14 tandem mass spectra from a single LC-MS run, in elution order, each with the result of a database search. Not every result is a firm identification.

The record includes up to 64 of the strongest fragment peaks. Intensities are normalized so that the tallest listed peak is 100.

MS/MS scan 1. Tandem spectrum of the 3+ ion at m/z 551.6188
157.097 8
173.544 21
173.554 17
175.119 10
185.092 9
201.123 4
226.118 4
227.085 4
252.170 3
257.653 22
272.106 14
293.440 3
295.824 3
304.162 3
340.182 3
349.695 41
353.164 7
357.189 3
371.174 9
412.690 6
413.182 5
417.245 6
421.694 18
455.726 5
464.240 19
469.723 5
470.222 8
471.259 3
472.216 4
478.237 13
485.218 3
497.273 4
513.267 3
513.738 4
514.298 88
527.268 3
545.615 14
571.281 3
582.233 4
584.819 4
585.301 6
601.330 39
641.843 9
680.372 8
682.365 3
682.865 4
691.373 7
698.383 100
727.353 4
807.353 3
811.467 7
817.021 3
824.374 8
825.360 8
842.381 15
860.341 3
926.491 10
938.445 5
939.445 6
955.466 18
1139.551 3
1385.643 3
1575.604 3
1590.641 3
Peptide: C[+39.9949]KVNNKDLPSPIER - 0.75
Precursor neutral mass: 1651.835 Da
Identified fragments:
| m/z | ion |
|---|---|
| 157.10 | int PS-CO |
| 175.12 | y1 |
| 185.09 | int PS |
| 257.65 | y4++ |
| 272.11 | b2 |
| 304.16 | y2 |
| 349.70 | y6++ |
| 353.16 | b3-H2O |
| 357.19 | int NNK |
| 371.17 | b3 |
| 412.69 | b7-H2O++ |
| 413.18 | b7-NH3++ |
| 417.25 | y3 |
| 421.69 | b7++ |
| 469.72 | b8-NH3++ |
| 471.26 | int NKDL |
| 472.22 | int NNKD |
| 478.24 | b8++ |
| 485.22 | b4 |
| 497.27 | y4-NH3 |
| 514.30 | y4 |
| 545.62 | precursor-H2O+++ |
| 582.23 | b5-NH3 |
| 584.82 | y10++ |
| 601.33 | y5 |
| 641.84 | y11++ |
| 680.37 | y6-H2O |
| 682.37 | y12-H2O++ |
| 682.87 | y12-NH3++ |
| 691.37 | y12++ |
| 698.38 | y6 |
| 727.35 | b6 |
| 811.47 | y7 |
| 824.37 | b7-H2O |
| 825.36 | b7-NH3 |
| 842.38 | b7 |
| 926.49 | y8 |
| 938.45 | b8-NH3 |
| 939.45 | b8-NH3 13C |
| 955.47 | b8 |
| 1139.55 | b10 |

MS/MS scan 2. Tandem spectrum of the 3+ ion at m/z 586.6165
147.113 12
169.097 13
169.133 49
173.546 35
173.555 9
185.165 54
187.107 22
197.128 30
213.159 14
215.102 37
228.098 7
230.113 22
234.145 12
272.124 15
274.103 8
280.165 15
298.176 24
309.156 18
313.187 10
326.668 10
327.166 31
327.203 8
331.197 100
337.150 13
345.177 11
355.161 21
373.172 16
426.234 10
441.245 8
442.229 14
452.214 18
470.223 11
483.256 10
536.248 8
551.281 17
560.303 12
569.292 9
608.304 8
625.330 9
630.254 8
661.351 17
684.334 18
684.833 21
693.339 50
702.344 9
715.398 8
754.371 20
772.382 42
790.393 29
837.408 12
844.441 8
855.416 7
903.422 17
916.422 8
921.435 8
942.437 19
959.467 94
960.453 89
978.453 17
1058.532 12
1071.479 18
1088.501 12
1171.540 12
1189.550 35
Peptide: no confident match
Precursor neutral mass: 1756.828 Da

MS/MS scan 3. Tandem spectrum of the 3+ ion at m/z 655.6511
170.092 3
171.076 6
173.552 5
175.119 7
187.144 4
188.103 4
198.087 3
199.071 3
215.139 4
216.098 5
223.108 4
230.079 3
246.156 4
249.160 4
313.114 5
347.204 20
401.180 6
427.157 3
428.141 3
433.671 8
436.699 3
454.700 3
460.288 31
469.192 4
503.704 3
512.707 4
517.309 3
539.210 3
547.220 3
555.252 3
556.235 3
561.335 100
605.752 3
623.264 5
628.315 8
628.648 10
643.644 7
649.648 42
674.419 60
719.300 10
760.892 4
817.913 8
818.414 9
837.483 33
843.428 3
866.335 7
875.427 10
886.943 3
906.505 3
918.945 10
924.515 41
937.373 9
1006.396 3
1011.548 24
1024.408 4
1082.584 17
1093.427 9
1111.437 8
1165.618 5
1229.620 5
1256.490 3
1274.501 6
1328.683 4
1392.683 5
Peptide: QSN[+0.9840]NKYM[+15.9949]ASSYLTLTAR - 0.80; alternatively QSNN[+0.9840]KYM[+15.9949]ASSYLTLTAR - 0.20
The site of the modification is ambiguous.
Precursor neutral mass: 1963.931 Da
Identified fragments (top candidate):
| m/z | ion |
|---|---|
| 175.12 | y1 |
| 187.14 | int LT-CO |
| 188.10 | a2 |
| 198.09 | b2-H2O |
| 199.07 | b2-NH3 |
| 215.14 | int LT |
| 216.10 | b2 |
| 230.08 | int N[+0.9840]N |
| 246.16 | y2 |
| 313.11 | b3-H2O |
| 347.20 | y3 |
| 427.16 | b4-H2O |
| 428.14 | b4-NH3 |
| 433.67 | b7-NH3++ |
| 460.29 | y4 |
| 469.19 | b8-NH3++ |
| 512.71 | b9-NH3++ |
| 555.25 | b5-H2O |
| 556.24 | b5-NH3 |
| 561.34 | y5 |
| 649.65 | precursor-H2O+++ |
| 674.42 | y6 |
| 719.30 | b6-NH3 |
| 760.89 | y13++ |
| 817.91 | y14++ |
| 818.41 | y14++ 13C |
| 837.48 | y7 |
| 843.43 | y15-CH4SO++ |
| 866.34 | b7-NH3 |
| 875.43 | y15++ |
| 886.94 | y16-CH4SO++ |
| 906.51 | y8-H2O |
| 918.95 | y16++ |
| 924.52 | y8 |
| 937.37 | b8-NH3 |
| 1011.55 | y9 |
| 1024.41 | b9-NH3 |
| 1082.58 | y10 |
| 1111.44 | b10-NH3 |
| 1165.62 | y11-CH4SO |
| 1229.62 | y11 |
| 1274.50 | b11-NH3 |
| 1328.68 | y12-CH4SO |
| 1392.68 | y12 |

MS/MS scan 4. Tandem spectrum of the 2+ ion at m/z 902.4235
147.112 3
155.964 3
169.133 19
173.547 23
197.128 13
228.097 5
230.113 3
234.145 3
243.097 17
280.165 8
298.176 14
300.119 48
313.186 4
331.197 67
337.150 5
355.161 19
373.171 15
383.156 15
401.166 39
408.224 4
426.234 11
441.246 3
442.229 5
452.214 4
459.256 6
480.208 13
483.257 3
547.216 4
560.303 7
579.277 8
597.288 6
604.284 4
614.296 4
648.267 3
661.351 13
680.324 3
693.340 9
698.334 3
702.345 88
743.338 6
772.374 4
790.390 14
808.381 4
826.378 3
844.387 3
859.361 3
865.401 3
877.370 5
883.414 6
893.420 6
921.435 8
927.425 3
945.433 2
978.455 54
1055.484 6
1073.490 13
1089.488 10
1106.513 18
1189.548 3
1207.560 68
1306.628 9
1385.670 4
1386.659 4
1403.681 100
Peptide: [+27.9949]-VDGTPVTQGMETTQPSK - 0.85
Mods: formylation on the N-terminus; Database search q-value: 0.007; Precursor neutral mass: 1802.832 Da
Identified fragments:
| m/z | ion |
|---|---|
| 147.11 | y1 |
| 169.13 | int PV-CO |
| 197.13 | int PV |
| 230.11 | int TQ |
| 234.15 | y2 |
| 243.10 | b2 |
| 280.17 | int TPV-H2O |
| 298.18 | int TPV |
| 300.12 | b3 |
| 313.19 | y3-H2O |
| 331.20 | y3 |
| 373.17 | a4 |
| 383.16 | b4-H2O |
| 401.17 | b4 |
| 426.23 | int PVTQ |
| 441.25 | y4-H2O |
| 442.23 | y4-NH3 |
| 452.21 | y8-H2O++ |
| 459.26 | y4 |
| 480.21 | b5-H2O |
| 483.26 | int PVTQG |
| 560.30 | y5 |
| 579.28 | b6-H2O |
| 597.29 | b6 |
| 604.28 | y11++ |
| 614.30 | int PVTQGM |
| 661.35 | y6 |
| 680.32 | b7-H2O |
| 693.34 | y13-H2O++ |
| 698.33 | b7 |
| 702.35 | y13++ |
| 790.39 | y7 |
| 808.38 | b8-H2O |
| 865.40 | b9-H2O |
| 883.41 | b9 |
| 893.42 | precursor-H2O++ |
| 921.44 | y8 |
| 978.46 | y9 |
| 1089.49 | y10-NH3 |
| 1106.51 | y10 |
| 1189.55 | y11-H2O |
| 1207.56 | y11 |
| 1306.63 | y12 |
| 1385.67 | y13-H2O |
| 1386.66 | y13-NH3 |
| 1403.68 | y13 |

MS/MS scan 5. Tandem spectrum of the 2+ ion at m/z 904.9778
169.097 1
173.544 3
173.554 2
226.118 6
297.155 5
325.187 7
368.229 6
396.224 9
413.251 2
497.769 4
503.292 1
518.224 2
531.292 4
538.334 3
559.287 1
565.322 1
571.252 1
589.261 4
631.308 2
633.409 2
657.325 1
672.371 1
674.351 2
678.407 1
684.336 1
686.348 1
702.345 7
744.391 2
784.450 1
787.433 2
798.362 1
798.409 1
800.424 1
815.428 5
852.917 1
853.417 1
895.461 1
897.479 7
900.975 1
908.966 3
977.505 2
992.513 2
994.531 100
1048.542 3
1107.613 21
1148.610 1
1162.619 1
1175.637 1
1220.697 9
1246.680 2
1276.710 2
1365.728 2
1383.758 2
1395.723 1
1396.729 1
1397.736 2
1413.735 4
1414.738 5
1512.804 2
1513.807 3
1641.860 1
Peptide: APQEYILPPPAEQLSR - 0.75
Precursor neutral mass: 1807.941 Da
Identified fragments:
| m/z | ion |
|---|---|
| 169.10 | b2 |
| 226.12 | int PQ |
| 297.16 | b3 |
| 497.77 | y9++ |
| 503.29 | y4 |
| 518.22 | int PQEY |
| 571.25 | b5-H2O |
| 589.26 | b5 |
| 631.31 | int PQEYI |
| 674.35 | a6 |
| 684.34 | b6-H2O |
| 686.35 | y6-NH3 |
| 702.35 | b6 |
| 744.39 | int PQEYIL |
| 787.43 | a7 |
| 798.41 | b7-NH3 |
| 800.42 | y7 |
| 815.43 | b7 |
| 895.46 | b8-NH3 |
| 897.48 | y8 |
| 977.51 | y9-NH3 |
| 992.51 | b9-NH3 |
| 994.53 | y9 |
| 1107.61 | y10 |
| 1220.70 | y11 |
| 1383.76 | y12 |
| 1512.80 | y13 |
| 1513.81 | y13 13C |

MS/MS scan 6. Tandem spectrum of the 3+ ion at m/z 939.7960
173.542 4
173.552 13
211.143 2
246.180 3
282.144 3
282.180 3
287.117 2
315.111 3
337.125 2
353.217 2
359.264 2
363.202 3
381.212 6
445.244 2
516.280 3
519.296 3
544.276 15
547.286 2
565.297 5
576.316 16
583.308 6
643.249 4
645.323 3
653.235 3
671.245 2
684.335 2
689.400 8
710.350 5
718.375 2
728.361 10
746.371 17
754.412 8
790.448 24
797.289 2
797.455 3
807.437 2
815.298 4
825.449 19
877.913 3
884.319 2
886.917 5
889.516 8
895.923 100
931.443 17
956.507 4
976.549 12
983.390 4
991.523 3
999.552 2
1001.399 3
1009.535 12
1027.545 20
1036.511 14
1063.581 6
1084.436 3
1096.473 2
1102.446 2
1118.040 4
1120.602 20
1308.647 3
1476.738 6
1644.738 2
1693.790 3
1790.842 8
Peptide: TTPPSVYPLAPGC[+57.0215]GD[-18.0106]TTGSSVTLGC[+57.0215]LVK - 0.50; alternatively TTPPSVYPLAPGC[+57.0215]GDT[-18.0106]TGSSVTLGC[+57.0215]LVK - 0.20; alternatively TTPPSVYPLAPGC[+57.0215]GDTT[-18.0106]GSSVTLGC[+57.0215]LVK - 0.15
The site of the modification is ambiguous.
Precursor neutral mass: 2816.366 Da
Identified fragments (top candidate):
| m/z | ion |
|---|---|
| 211.14 | int PL |
| 246.18 | y2 |
| 282.14 | b3-H2O |
| 282.18 | int PLA |
| 315.11 | int PGC[+57.0215] |
| 359.26 | y3 |
| 381.21 | int PPSV |
| 445.24 | int YPLA |
| 519.30 | y4 |
| 544.28 | int PPSVY |
| 565.30 | b6-H2O |
| 576.32 | y5 |
| 583.31 | b6 |
| 689.40 | y6 |
| 718.38 | a7 |
| 728.36 | b7-H2O |
| 746.37 | b7 |
| 790.45 | y7 |
| 886.92 | y18-H2O++ |
| 889.52 | y8 |
| 895.92 | y18++ |
| 931.44 | y19++ |
| 956.51 | b9 |
| 976.55 | y9 |
| 999.55 | a10 |
| 1009.54 | b10-H2O |
| 1027.55 | b10 |
| 1036.51 | y21++ |
| 1063.58 | y10 |
| 1118.04 | y22++ |
| 1120.60 | y11 |
| 1476.74 | y15 |
| 1693.79 | y17 |
| 1790.84 | y18 |

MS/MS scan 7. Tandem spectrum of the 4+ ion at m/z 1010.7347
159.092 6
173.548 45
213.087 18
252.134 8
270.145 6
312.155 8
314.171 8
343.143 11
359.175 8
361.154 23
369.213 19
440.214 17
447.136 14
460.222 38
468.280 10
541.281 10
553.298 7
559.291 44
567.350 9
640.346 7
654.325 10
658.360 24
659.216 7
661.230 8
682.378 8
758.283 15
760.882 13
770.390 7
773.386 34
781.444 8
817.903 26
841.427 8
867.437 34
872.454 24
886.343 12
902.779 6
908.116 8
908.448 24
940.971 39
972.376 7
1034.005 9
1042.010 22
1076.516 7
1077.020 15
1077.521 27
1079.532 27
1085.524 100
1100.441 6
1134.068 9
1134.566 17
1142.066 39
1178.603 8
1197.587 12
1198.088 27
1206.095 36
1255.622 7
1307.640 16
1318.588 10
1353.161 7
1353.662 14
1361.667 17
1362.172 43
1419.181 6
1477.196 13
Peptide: VTC[+57.0215]VVVDVSEDDPDVQISW[+15.9949]FVNNVEVHTAQTQTHR - 0.75
Precursor neutral mass: 4038.910 Da
Identified fragments:
| m/z | ion |
|---|---|
| 159.09 | immonium W |
| 213.09 | int DP |
| 312.16 | int PDV |
| 314.17 | int VVD |
| 343.14 | b3-H2O |
| 359.18 | int C[+57.0215]VV |
| 361.15 | b3 |
| 440.21 | int PDVQ |
| 447.14 | int SEDD |
| 460.22 | b4 |
| 541.28 | y4 |
| 553.30 | int PDVQI |
| 559.29 | b5 |
| 640.35 | b6-H2O |
| 654.33 | y11++ |
| 658.36 | b6 |
| 760.88 | y13++ |
| 770.39 | y6 |
| 773.39 | b7 |
| 817.90 | y14++ |
| 841.43 | y7 |
| 867.44 | y15++ |
| 872.45 | b8 |
| 908.12 | y23+++ |
| 908.45 | y23+++ 13C |
| 940.97 | y16++ |
| 1042.01 | y17++ |
| 1076.52 | y18-H2O++ |
| 1077.02 | y18-NH3++ |
| 1077.52 | y18-NH3++ 13C |
| 1079.53 | y9 |
| 1085.52 | y18++ |
| 1142.07 | y19++ |
| 1178.60 | y10 |
| 1197.59 | y20-NH3++ |
| 1198.09 | y20-NH3++ 13C |
| 1206.10 | y20++ |
| 1255.62 | y21++ |
| 1307.64 | y11 |
| 1318.59 | b12 |
| 1353.16 | y23-NH3++ |
| 1353.66 | y23-NH3++ 13C |
| 1361.67 | y23++ |
| 1362.17 | y23++ 13C |
| 1419.18 | y24++ |

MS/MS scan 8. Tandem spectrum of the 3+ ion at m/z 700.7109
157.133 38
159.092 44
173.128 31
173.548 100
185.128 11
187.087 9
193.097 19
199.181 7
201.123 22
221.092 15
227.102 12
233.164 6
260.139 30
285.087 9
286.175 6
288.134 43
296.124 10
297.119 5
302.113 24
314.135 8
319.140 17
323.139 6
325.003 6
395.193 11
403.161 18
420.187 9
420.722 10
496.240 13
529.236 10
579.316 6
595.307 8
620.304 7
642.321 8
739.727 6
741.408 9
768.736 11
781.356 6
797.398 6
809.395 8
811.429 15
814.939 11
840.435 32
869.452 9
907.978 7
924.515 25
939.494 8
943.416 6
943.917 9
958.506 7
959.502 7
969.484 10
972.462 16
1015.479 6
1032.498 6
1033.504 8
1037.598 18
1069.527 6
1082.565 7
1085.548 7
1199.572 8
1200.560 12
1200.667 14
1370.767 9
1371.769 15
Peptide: AITWEQGLYILDLEHGLK isolated at M+1 - 0.90
Mods: none; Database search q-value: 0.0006; Precursor neutral mass: 2099.111 Da (M+1 peak)
Identified fragments:
| m/z | ion |
|---|---|
| 157.13 | a2 |
| 159.09 | immonium W |
| 185.13 | b2 |
| 286.18 | b3 |
| 741.41 | y13-NH3++ |
| 811.43 | y7 |
| 924.52 | y8 |
| 1037.60 | y9 |
| 1200.67 | y10 |
| 1370.77 | y12 |
| 1371.77 | y12 13C |

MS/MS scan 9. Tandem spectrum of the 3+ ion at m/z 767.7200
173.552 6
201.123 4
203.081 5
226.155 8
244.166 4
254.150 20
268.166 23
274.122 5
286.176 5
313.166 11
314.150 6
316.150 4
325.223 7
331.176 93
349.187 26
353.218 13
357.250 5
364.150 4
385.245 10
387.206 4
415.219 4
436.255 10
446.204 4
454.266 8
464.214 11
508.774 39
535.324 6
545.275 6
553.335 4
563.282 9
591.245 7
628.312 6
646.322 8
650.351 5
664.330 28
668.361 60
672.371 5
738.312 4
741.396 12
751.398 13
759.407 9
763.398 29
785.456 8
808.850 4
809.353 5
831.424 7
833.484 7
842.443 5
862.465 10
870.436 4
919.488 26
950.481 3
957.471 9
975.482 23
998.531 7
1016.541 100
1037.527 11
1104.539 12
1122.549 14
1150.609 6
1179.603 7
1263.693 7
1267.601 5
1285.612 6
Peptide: ATLVC[+57.0215]TITDFYPGVVTVDW[+15.9949]K - 0.75
Precursor neutral mass: 2300.138 Da
Identified fragments:
| m/z | ion |
|---|---|
| 201.12 | int VT |
| 254.15 | int PGV |
| 268.17 | b3-H2O |
| 286.18 | b3 |
| 316.15 | int TVD |
| 331.18 | y2-H2O |
| 349.19 | y2 |
| 353.22 | int PGVV |
| 357.25 | a4 |
| 364.15 | int TDF |
| 385.25 | b4 |
| 415.22 | int VTVD |
| 446.20 | y3-H2O |
| 454.27 | int PGVVT |
| 464.21 | y3 |
| 508.77 | y9++ |
| 545.28 | b5 |
| 553.34 | int PGVVTV |
| 563.28 | y4 |
| 628.31 | b6-H2O |
| 646.32 | b6 |
| 664.33 | y5 |
| 741.40 | b7-H2O |
| 759.41 | b7 |
| 763.40 | y6 |
| 842.44 | b8-H2O |
| 862.47 | y7 |
| 870.44 | y15-NH3++ |
| 919.49 | y8 |
| 957.47 | b9-H2O |
| 975.48 | b9 |
| 998.53 | y9-H2O |
| 1016.54 | y9 |
| 1104.54 | b10-H2O |
| 1122.55 | b10 |
| 1179.60 | y10 |
| 1267.60 | b11-H2O |
| 1285.61 | b11 |

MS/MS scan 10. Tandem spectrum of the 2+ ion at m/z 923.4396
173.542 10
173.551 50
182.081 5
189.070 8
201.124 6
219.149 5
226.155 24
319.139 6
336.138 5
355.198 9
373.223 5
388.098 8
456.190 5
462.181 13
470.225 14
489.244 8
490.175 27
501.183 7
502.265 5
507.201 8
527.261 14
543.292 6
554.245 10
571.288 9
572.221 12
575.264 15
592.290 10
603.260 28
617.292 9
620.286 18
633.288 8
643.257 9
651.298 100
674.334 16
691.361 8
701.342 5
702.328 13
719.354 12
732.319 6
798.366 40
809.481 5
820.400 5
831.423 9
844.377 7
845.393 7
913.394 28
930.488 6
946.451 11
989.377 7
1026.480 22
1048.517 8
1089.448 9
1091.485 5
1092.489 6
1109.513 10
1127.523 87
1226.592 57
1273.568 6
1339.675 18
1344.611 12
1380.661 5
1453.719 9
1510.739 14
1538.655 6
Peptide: MGFGNLVTLDFPKEDY - 0.99
Mods: none; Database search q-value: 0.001; Protein's organism: Mus musculus; Precursor neutral mass: 1844.865 Da
Identified fragments:
| m/z | ion |
|---|---|
| 182.08 | y1 |
| 189.07 | b2 |
| 201.12 | int VT |
| 226.16 | int PK |
| 319.14 | int FGN |
| 336.14 | b3 |
| 355.20 | int PKE |
| 373.22 | int FPK |
| 470.23 | int PKED |
| 490.18 | b5-NH3 |
| 502.27 | int FPKE |
| 507.20 | b5 |
| 554.25 | y4 |
| 592.29 | a6 |
| 603.26 | b6-NH3 |
| 620.29 | b6 |
| 633.29 | y5-H2O |
| 651.30 | y5 |
| 691.36 | a7 |
| 701.34 | b7-H2O |
| 702.33 | b7-NH3 |
| 719.35 | b7 |
| 798.37 | y6 |
| 820.40 | b8 |
| 913.39 | y7 |
| 1026.48 | y8 |
| 1048.52 | b10 |
| 1109.51 | y9-H2O |
| 1127.52 | y9 |
| 1226.59 | y10 |
| 1339.68 | y11 |
| 1453.72 | y12 |
| 1510.74 | y13 |

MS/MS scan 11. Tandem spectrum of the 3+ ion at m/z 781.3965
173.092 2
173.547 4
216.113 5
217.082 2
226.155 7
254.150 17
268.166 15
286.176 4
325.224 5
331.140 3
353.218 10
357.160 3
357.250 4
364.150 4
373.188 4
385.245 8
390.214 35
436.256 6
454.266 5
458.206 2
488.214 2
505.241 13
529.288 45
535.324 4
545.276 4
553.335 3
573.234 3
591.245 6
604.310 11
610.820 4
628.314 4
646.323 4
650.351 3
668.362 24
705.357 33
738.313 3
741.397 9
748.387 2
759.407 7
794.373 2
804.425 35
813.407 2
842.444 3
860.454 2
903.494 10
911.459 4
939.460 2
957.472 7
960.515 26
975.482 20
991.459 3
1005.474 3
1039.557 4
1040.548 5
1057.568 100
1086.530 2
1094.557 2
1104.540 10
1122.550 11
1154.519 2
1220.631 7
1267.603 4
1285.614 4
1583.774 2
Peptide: ATLVC[+57.0215]TITDFYPGVVTVDWK[+57.0215] - 0.70
Precursor neutral mass: 2341.168 Da
Identified fragments:
| m/z | ion |
|---|---|
| 173.09 | b2 |
| 217.08 | int TD |
| 254.15 | int PGV |
| 268.17 | b3-H2O |
| 286.18 | b3 |
| 353.22 | int PGVV |
| 357.25 | a4 |
| 364.15 | int TDF |
| 373.19 | y2-NH3 |
| 385.25 | b4 |
| 390.21 | y2 |
| 454.27 | int PGVVT |
| 488.21 | y3-NH3 |
| 505.24 | y3 |
| 529.29 | y9++ |
| 545.28 | b5 |
| 553.34 | int PGVVTV |
| 604.31 | y4 |
| 610.82 | y10++ |
| 628.31 | b6-H2O |
| 646.32 | b6 |
| 705.36 | y5 |
| 741.40 | b7-H2O |
| 759.41 | b7 |
| 804.43 | y6 |
| 842.44 | b8-H2O |
| 860.45 | b8 |
| 903.49 | y7 |
| 957.47 | b9-H2O |
| 960.52 | y8 |
| 975.48 | b9 |
| 1039.56 | y9-H2O |
| 1040.55 | y9-NH3 |
| 1057.57 | y9 |
| 1094.56 | a10 |
| 1104.54 | b10-H2O |
| 1122.55 | b10 |
| 1220.63 | y10 |
| 1267.60 | b11-H2O |
| 1285.61 | b11 |
| 1583.77 | y13 |

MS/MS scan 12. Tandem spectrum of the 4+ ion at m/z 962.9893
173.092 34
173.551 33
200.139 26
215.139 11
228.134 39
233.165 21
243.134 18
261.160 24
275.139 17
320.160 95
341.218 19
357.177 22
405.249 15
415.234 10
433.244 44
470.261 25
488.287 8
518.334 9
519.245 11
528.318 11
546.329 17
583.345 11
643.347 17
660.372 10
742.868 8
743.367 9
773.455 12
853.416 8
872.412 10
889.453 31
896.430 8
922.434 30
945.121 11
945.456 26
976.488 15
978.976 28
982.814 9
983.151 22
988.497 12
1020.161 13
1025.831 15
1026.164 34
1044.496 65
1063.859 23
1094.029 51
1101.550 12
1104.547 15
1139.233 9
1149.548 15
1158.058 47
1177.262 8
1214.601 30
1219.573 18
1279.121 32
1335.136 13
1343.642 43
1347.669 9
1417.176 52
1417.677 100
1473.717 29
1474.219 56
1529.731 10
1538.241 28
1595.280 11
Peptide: TAFLLNIELFEELQVMLTEEHKDQSPSQMASLR isolated at M+1 - 0.99
Mods: none; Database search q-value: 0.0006; Protein's organism: Mus musculus; Precursor neutral mass: 3847.928 Da (M+1 peak)
Identified fragments:
| m/z | ion |
|---|---|
| 173.09 | b2 |
| 200.14 | int LN-CO |
| 215.14 | int LT |
| 228.13 | int LN |
| 233.17 | int FL-CO |
| 243.13 | int IE |
| 261.16 | int FL |
| 320.16 | b3 |
| 341.22 | int LLN |
| 357.18 | int NIE |
| 405.25 | a4 |
| 415.23 | b4-H2O |
| 433.24 | b4 |
| 470.26 | int LNIE |
| 488.29 | int FLLN |
| 518.33 | a5 |
| 519.25 | int ELFE |
| 528.32 | b5-H2O |
| 546.33 | b5 |
| 643.35 | b6-NH3 |
| 660.37 | b6 |
| 742.87 | y13++ |
| 743.37 | y13++ 13C |
| 773.46 | b7 |
| 889.45 | y8 |
| 922.43 | y16++ |
| 945.12 | y24+++ |
| 945.46 | y24+++ 13C |
| 976.49 | y9 |
| 978.98 | y17++ |
| 982.81 | y25+++ |
| 983.15 | y25+++ 13C |
| 1025.83 | y26+++ |
| 1026.16 | y26+++ 13C |
| 1044.50 | y18++ |
| 1094.03 | y19++ |
| 1104.55 | y10 |
| 1139.23 | y29+++ |
| 1149.55 | y20-NH3++ |
| 1158.06 | y20++ |
| 1214.60 | y21++ |
| 1219.57 | y11 |
| 1279.12 | y22++ |
| 1335.14 | y23-NH3++ |
| 1343.64 | y23++ |
| 1347.67 | y12 |
| 1417.18 | y24++ |
| 1417.68 | y24++ 13C |
| 1473.72 | y25++ |
| 1474.22 | y25++ 13C |
| 1529.73 | y26-NH3++ |
| 1538.24 | y26++ |

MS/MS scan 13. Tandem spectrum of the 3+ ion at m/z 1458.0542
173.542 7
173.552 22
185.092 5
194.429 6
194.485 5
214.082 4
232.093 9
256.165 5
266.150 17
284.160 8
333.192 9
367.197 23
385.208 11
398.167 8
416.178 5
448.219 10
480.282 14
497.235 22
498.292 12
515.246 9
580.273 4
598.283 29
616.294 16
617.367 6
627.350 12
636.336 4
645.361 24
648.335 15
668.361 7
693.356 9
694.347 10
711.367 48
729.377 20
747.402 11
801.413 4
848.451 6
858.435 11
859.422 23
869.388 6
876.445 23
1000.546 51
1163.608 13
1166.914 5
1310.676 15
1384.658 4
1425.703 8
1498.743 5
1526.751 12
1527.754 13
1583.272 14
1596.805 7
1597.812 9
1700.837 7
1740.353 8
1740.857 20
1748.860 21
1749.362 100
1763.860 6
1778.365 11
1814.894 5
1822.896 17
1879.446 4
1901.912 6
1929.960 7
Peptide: [+57.0215]-SSPSVTLFPPSSEELETNKATLVC[+57.0215]TITDFYPGVVTVDWK - 0.35
Precursor neutral mass: 4371.141 Da
Identified fragments:
| m/z | ion |
|---|---|
| 185.09 | int SP |
| 214.08 | b2-H2O |
| 232.09 | b2 |
| 256.17 | int GVV |
| 266.15 | int PSV-H2O |
| 284.16 | int PSV |
| 333.19 | y2 |
| 385.21 | int PSVT |
| 398.17 | b4-H2O |
| 416.18 | b4 |
| 448.22 | y3 |
| 497.24 | b5-H2O |
| 498.29 | int PSVTL |
| 515.25 | b5 |
| 598.28 | b6-H2O |
| 616.29 | b6 |
| 645.36 | int PSVTLF |
| 648.34 | y5 |
| 711.37 | b7-H2O |
| 729.38 | b7 |
| 747.40 | y6 |
| 848.45 | a8 |
| 858.44 | b8-H2O |
| 876.45 | b8 |
| 1000.55 | y9 |
| 1163.61 | y10 |
| 1310.68 | y11 |
| 1425.70 | y12 |
| 1526.75 | y13 |
| 1527.75 | y13 13C |
| 1740.35 | y31-NH3++ |
| 1740.86 | y31-NH3++ 13C |
| 1748.86 | y31++ |
| 1763.86 | b32++ |

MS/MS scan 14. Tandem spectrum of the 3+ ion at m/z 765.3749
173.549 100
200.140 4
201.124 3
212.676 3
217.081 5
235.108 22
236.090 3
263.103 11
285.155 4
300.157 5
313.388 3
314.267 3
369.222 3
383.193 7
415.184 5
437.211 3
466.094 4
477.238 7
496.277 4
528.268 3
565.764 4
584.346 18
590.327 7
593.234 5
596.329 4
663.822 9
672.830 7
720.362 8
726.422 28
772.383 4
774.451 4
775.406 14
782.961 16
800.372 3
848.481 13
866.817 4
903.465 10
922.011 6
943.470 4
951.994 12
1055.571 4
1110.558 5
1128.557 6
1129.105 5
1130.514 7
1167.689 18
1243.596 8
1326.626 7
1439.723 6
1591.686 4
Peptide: DFEPGIDIFENIQNAINTSR isolated at M+1 - 0.90
Mods: none; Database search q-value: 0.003; Protein's organism: Mus musculus; Precursor neutral mass: 2293.103 Da (M+1 peak)
Identified fragments:
| m/z | ion |
|---|---|
| 235.11 | a2 |
| 263.10 | b2 |
| 477.24 | y4 |
| 590.33 | y5 |
| 775.41 | y7 |
| 903.47 | y8 |

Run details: Biological source: Mus musculus. Experimental condition: material: macrophage protein extract; treatment: LPS stimulation overnight; dose: 500 ng/ml LPS; extract: immunoprecipitation with biotinylated monoclonal antibody. Proteins were digested with trypsin. Peptides were fragmented with HCD and the spectra were recorded on Orbitrap Fusion Lumos.